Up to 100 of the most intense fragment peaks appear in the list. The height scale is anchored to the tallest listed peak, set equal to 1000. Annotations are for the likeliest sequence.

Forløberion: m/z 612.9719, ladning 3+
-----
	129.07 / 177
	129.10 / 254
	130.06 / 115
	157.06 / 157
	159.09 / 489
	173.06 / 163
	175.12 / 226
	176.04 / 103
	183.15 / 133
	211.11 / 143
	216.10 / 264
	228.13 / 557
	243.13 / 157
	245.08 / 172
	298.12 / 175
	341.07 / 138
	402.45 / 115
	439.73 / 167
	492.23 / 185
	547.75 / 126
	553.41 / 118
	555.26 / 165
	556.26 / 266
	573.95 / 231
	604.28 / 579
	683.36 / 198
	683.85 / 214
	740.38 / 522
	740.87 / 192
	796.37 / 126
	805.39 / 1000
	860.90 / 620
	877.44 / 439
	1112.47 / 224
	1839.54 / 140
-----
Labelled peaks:
175.12,y1+
555.26,y4+
683.36,y5+
740.38,y6+
877.44,y7+
740.87,y12++
805.39,y13++
228.13,b2+
796.37,y13-H2O++
860.90,y14-NH3++
211.11,b2-NH3+
243.13,internal-EI
245.08,internal-ED
First choice: VQEDFVEIHGKHNER
Conf.: near certain, 99%
Modifications: none
Molecular formula: C79H121N25O26
Calculated mass: 1835.8915 Da
Precursor mass error: +1.3 ppm
Matched intensity: 50%
Cleavages seen: 7 of 14
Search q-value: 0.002
Source protein: Alpha-crystallin A chain (CRYAA, P02470)
Protein positions: 89-103
Protein's organism: Bos taurus

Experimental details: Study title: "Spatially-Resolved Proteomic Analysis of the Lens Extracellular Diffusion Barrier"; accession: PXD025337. Sample origin: Bos taurus. Recorded for this sample: material: lens cortex (laser capture microdissected). The protease here was trypsin. The peptide ions were fragmented by HCD; the mass spectrometer was Q Exactive Plus.